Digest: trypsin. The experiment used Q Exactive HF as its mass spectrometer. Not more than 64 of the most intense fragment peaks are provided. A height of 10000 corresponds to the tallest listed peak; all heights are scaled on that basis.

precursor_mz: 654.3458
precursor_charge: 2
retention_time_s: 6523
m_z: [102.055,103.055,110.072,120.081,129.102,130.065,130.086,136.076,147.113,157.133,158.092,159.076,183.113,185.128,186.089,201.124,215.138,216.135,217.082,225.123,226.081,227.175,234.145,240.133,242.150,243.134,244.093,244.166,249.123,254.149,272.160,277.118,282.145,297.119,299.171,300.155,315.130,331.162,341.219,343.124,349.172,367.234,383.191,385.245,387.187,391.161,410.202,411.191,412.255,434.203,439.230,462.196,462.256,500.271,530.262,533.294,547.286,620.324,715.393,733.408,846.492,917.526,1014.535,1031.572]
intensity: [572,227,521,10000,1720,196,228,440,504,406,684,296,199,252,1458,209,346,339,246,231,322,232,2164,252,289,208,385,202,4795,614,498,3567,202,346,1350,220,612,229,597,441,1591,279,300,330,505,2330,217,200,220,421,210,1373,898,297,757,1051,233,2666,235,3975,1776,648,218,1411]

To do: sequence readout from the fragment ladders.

Precursor m/z = 654.3458, charge = 2+, neutral mass = 1306.677 Da.

y series, reading in from the C-terminus, initial value water plus a proton (19.018):
y1 147.113: +128.095 = K
y2 234.145: +87.032 = S
y3 349.172: +115.027 = D
y4 462.256: +113.084 = L/I
y5 533.294: +71.038 = A
y6 620.324: +87.030 = S
y7 733.408: +113.084 = L/I
y8 846.492: +113.084 = L/I
y9 917.526: +71.034 = A
y10 1031.572: +114.046 = N
Difference between MH+ and the last y ion: 276.11 = possibly E + F

b fragments, read from the N-terminus, starting with one proton (1.007):
b2 277.118: +276.111 = possibly E + F
b3 391.161: +114.043 = N
b4 462.196: +71.035 = A

Reading, N- to C-terminus: {276.111}NALLSALDSK (unresolved stretches are given as masses). I and L are not distinguished.

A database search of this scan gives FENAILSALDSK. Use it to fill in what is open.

FE accounts for the 276.111 gap (calc. 276.111).
Its calculated mass is 1306.677 Da, and the precursor gives 1306.677.

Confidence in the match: secure, 99%
What each peak is:
102.055,E immonium
120.081,F immonium
129.102,y1-H2O
130.086,y1-NH3
147.113,y1
157.133,internal AI-CO
158.092,internal NA-CO
159.076,internal SA
183.113,internal LS-H2O
185.128,internal AI
186.089,internal NA
201.124,internal LS
216.135,y2-H2O
226.081,internal EN-H2O
227.175,internal IL
234.145,y2
244.093,internal EN
249.123,a2
254.149,internal LSA-H2O
272.160,internal LSA
277.118,b2
297.119,internal ENA-H2O
299.171,internal NAI
300.155,internal ALD
315.130,internal ENA
331.162,y3-H2O
349.172,y3
385.245,internal AILS
387.187,internal SALD
391.161,b3
412.255,internal NAIL
434.203,a4
462.196,b4
462.256,y4
533.294,y5
620.324,y6
715.393,y7-H2O
733.408,y7
846.492,y8
917.526,y9
1031.572,y10